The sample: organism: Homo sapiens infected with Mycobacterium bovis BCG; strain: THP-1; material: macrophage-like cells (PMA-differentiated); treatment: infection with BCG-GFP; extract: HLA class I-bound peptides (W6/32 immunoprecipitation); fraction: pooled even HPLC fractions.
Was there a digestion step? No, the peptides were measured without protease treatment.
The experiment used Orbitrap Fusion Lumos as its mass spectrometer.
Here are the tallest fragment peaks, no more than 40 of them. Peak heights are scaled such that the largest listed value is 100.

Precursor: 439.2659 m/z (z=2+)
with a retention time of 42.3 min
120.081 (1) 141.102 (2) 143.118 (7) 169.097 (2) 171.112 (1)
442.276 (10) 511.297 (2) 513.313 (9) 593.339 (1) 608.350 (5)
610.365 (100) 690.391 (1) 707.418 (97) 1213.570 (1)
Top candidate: VAPPARVAP
Confidence: 70%
Could also be: GIPPAPRGI (20%)
Measured neutral mass: 876.517 Da
Fragment ions (first sequence):
a2 143.118
y2-H2O 169.097
b2 171.112
y4 442.276
y5 513.313
y6-NH3 593.339
y6 610.365
y7-NH3 690.391
y7 707.418